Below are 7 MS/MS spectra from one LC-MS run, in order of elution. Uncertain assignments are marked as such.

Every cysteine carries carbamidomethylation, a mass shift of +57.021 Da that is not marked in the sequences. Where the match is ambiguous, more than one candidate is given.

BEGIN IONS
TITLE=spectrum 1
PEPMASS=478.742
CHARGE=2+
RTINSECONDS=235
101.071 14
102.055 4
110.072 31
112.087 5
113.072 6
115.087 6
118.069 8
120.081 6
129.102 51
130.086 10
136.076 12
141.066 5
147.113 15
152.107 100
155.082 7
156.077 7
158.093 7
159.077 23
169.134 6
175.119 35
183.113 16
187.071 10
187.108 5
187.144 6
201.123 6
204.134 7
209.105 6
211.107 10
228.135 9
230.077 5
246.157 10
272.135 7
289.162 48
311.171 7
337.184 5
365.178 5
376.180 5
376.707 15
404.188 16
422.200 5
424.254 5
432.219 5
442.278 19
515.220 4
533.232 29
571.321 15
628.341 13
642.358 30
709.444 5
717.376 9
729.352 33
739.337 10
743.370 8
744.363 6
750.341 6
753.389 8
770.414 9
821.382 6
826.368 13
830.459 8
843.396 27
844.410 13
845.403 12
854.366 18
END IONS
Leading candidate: LNK[Crotonyl]EDNR (prob. 0.99)
Peak labels: 175.12 (y1); 289.16 (y2); 404.19 (y3); 533.23 (y4); 729.35 (y5); 365.18 (y5++); 843.40 (y6); 422.20 (y6++); 228.14 (b2); 424.25 (b3); 158.09 (y1-NH3); 272.14 (y2-NH3); 515.22 (y4-H2O); 826.37 (y6-NH3); 211.11 (b2-NH3); 102.06 (E immonium); 112.09 (R-NH3 immonium)

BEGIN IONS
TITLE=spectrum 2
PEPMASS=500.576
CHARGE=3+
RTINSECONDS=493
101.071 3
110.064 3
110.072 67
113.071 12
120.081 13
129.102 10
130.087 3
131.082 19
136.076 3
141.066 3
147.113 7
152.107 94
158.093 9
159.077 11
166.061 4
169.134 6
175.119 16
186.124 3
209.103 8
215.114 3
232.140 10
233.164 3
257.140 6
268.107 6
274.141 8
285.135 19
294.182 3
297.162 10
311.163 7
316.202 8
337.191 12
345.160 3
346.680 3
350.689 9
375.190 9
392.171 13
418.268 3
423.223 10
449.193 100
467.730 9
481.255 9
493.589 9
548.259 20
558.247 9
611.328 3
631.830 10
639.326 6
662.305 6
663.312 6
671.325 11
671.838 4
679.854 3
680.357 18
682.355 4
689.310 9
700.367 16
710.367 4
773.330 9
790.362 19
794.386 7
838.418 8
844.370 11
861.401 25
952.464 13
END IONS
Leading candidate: GTK[Crotonyl]FHAGANVGCGR (prob. 0.99)
Peak labels: 175.12 (y1); 232.14 (y2); 392.17 (y3); 449.19 (y4); 548.26 (y5); 662.31 (y6); 790.36 (y8); 861.40 (y9); 671.33 (y12++); 159.08 (b2); 639.33 (b5); 710.37 (b6); 838.42 (b8); 952.46 (b9); 663.31 (b13++); 158.09 (y1-NH3); 215.11 (y2-NH3); 773.33 (y8-NH3); 844.37 (y9-NH3); 141.07 (b2-H2O); 337.19 (b3-H2O); 311.16 (b5-H2O++); 346.68 (b6-H2O++); 375.19 (b7-H2O++); 467.73 (b9-H2O++); 131.08 (a2); 611.33 (a5); 209.10 (HA internal); 257.14 (FH-CO internal); 285.14 (FH internal); 481.26 (K[Crotonyl]FH internal); 110.07 (H immonium); 120.08 (F immonium)

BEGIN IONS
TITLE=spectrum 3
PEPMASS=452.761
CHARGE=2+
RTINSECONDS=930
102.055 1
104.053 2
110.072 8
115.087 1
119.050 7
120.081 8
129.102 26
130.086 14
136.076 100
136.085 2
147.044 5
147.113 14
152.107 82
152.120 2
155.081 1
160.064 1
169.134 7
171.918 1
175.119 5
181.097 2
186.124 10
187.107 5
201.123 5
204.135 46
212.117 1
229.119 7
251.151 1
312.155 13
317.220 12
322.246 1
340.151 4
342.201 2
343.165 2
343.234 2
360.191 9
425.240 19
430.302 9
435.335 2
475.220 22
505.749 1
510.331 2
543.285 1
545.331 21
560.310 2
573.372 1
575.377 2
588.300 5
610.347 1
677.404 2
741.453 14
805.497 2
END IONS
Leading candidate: YK[Crotonyl]DLIGK (prob. 0.80) / YK[Crotonyl]DILGK (prob. 0.20)
Leucine and isoleucine cannot be told apart here.
Peak labels under the best match: 147.11 (y1); 204.14 (y2); 317.22 (y3); 430.30 (y4); 545.33 (y5); 741.45 (y6); 360.19 (b2); 475.22 (b3); 588.30 (b4); 129.10 (y1-H2O); 130.09 (y1-NH3); 186.12 (y2-H2O); 187.11 (y2-NH3); 343.17 (b2-NH3); 560.31 (a4); 201.12 (DL-CO internal); 229.12 (DL internal); 312.16 (K[Crotonyl]D internal); 342.20 (DLI internal); 425.24 (K[Crotonyl]DL internal); 136.08 (Y immonium)

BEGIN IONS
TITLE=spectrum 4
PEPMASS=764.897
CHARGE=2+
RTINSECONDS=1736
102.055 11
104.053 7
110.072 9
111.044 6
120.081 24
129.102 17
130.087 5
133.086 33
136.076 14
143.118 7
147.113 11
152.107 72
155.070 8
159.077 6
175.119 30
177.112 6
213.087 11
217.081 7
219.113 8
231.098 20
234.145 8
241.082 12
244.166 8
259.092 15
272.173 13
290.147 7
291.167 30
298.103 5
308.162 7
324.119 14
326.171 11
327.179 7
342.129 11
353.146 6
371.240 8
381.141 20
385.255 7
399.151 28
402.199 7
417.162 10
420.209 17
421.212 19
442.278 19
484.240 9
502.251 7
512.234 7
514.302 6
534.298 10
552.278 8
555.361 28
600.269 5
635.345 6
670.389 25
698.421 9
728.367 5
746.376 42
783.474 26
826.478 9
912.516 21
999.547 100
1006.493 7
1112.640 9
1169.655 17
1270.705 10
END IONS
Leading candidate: EETGISELDIAK[Crotonyl]R (prob. 0.99)
Peak labels: 175.12 (y1); 371.24 (y2); 442.28 (y3); 555.36 (y4); 670.39 (y5); 783.47 (y6); 912.52 (y7); 999.55 (y8); 1112.64 (y9); 1169.66 (y10); 1270.71 (y11); 259.09 (b2); 417.16 (b4); 241.08 (b2-H2O); 342.13 (b3-H2O); 399.15 (b4-H2O); 512.23 (b5-H2O); 102.06 (a1); 231.10 (a2); 159.08 (TG internal); 217.08 (SE internal)

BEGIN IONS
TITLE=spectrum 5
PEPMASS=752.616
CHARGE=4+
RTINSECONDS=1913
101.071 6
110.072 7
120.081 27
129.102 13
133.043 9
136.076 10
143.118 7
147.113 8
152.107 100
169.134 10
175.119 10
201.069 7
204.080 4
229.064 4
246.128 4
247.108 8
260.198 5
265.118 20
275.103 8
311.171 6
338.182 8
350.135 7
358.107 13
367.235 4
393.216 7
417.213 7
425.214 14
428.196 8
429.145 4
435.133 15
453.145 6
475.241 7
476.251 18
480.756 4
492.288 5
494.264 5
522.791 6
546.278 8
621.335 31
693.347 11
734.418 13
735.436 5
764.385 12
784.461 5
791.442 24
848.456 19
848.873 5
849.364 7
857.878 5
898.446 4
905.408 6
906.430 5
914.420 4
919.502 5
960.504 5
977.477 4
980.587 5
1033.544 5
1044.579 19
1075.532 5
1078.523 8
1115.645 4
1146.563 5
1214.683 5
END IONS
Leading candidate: EYCIKPMNCPGHVQIFNQGLK[Crotonyl]SYR (prob. 0.90)
Peak labels: 175.12 (y1); 338.18 (y2); 425.21 (y3); 621.34 (y4); 311.17 (y4++); 734.42 (y5); 791.44 (y6); 919.50 (y7); 1033.54 (y8); 453.15 (b3); 857.88 (b14++); 914.42 (b15++); 275.10 (b2-H2O); 435.13 (b3-H2O); 848.87 (b14-H2O++); 849.36 (b14-NH3++); 905.41 (b15-H2O++); 265.12 (a2); 367.24 (GLK[Crotonyl] internal); 101.07 (Q immonium); 110.07 (H immonium); 120.08 (F immonium); 133.04 (C(cam) immonium); 136.08 (Y immonium)

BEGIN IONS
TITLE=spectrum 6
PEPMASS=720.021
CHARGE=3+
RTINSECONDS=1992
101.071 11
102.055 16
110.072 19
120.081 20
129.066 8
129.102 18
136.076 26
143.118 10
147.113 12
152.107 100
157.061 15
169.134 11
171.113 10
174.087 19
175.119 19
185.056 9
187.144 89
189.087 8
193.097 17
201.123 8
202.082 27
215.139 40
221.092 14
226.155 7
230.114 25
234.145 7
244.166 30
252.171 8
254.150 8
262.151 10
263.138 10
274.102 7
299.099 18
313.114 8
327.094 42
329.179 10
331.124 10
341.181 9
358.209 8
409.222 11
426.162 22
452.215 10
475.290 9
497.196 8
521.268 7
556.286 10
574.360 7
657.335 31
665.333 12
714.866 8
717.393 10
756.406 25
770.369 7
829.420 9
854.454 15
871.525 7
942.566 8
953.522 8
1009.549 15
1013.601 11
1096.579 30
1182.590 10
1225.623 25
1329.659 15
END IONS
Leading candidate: NSEGLTQVFNDVHK[Crotonyl]YNPK (prob. 0.99)
Peak labels: 147.11 (y1); 244.17 (y2); 358.21 (y3); 521.27 (y4); 717.39 (y5); 854.45 (y6); 953.52 (y7); 1182.59 (y9); 1329.66 (y10); 665.33 (y10++); 714.87 (y11++); 202.08 (b2); 331.12 (b3); 129.10 (y1-H2O); 226.16 (y2-H2O); 341.18 (y3-NH3); 185.06 (b2-NH3); 313.11 (b3-H2O); 174.09 (a2); 274.10 (SEG internal); 329.18 (TQV internal); 101.07 (Q immonium); 102.06 (E immonium); 110.07 (H immonium); 120.08 (F immonium); 136.08 (Y immonium)

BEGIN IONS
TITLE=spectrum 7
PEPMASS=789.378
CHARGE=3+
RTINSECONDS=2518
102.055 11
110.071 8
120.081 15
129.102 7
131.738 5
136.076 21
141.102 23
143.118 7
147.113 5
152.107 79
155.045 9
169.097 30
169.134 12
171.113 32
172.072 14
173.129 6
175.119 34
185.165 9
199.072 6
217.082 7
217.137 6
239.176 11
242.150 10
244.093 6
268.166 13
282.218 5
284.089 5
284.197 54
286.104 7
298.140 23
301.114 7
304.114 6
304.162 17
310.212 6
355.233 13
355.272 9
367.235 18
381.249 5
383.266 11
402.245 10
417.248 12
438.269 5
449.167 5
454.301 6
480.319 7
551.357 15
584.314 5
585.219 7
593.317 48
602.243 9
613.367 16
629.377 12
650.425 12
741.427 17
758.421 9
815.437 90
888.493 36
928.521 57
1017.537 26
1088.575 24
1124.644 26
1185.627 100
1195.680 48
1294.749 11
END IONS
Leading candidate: GNESDVYSSEIPAEFQK[Crotonyl]LER (prob. 0.99)
Peak labels: 175.12 (y1); 304.16 (y2); 417.25 (y3); 613.37 (y4); 741.43 (y5); 888.49 (y6); 1017.54 (y7); 1088.58 (y8); 1185.63 (y9); 593.32 (y9++); 172.07 (b2); 301.11 (b3); 602.24 (b6); 584.31 (y9-H2O++); 155.05 (b2-NH3); 284.09 (b3-NH3); 585.22 (b6-NH3); 286.10 (SSE-H2O internal); 298.14 (PAE internal); 304.11 (SSE internal); 438.27 (QK[Crotonyl]L internal); 102.06 (E immonium); 120.08 (F immonium); 136.08 (Y immonium)

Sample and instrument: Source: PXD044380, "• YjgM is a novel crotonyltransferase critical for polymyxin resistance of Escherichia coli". Sample organism: Escherichia coli. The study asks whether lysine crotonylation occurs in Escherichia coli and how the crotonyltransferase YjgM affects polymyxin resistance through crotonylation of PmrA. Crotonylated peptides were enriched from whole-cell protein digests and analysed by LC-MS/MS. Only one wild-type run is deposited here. Sample conditions: material: whole-cell protein; genotype: wild type; extract: crotonyl-lysine peptide enrichment. Cleavage enzyme: trypsin. Spectra from Q Exactive, fragmentation method HCD.